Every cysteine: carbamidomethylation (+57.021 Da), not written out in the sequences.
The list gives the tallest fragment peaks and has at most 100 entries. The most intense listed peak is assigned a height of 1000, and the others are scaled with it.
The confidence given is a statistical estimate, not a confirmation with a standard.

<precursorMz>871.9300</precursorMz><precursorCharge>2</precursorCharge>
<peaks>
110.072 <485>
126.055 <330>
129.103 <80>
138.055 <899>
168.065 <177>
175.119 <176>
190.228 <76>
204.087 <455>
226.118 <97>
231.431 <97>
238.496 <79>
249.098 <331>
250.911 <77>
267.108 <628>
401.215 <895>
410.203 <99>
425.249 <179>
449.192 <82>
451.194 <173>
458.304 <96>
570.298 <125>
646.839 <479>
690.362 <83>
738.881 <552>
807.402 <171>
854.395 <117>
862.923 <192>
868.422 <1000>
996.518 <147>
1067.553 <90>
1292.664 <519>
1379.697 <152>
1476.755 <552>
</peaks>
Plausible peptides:
  (+42.01)-SHPSPQAKPSNPSNPR [almost certain, 99%]
Mods: acetylation on the N-terminus
Monoisotopic mass: 1741.8496 Da
Explained intensity: 64%
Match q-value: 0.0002
From protein: Peptidyl-prolyl cis-trans isomerase D (PPID, Q08752)
Protein positions: 2-17
Order not shown by the fragments: P5-Q6, P9-N11, P12-P15
What each peak is: 175.119 -> y1 | 570.298 -> y5 | 868.422 -> y8 | 996.518 -> y9 | 1067.553 -> y10 | 1292.664 -> y12 | 646.839 -> y12++ | 1379.697 -> y13 | 690.362 -> y13++ | 1476.755 -> y14 | 738.881 -> y14++ | 807.402 -> y15++ | 267.108 -> b2 | 451.194 -> b4 | 249.098 -> b2-H2O | 862.923 -> precursor-H2O++ | 226.118 -> internal PQ | 410.203 -> internal PSPQ | 425.249 -> internal PQAK | 110.072 -> immonium H

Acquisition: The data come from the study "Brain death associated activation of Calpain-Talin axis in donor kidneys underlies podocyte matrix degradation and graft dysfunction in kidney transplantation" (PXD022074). Species sampled: Homo sapiens. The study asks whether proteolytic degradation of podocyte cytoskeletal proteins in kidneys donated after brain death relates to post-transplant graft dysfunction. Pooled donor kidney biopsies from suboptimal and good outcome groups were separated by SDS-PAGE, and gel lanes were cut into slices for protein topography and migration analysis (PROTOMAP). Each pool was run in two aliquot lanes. Conditions of this sample: run type: fraction series; material: kidney cortex biopsy, pooled; fraction: gel slice 15. Protein digestion was performed with trypsin. MS instrument: Q Exactive HF.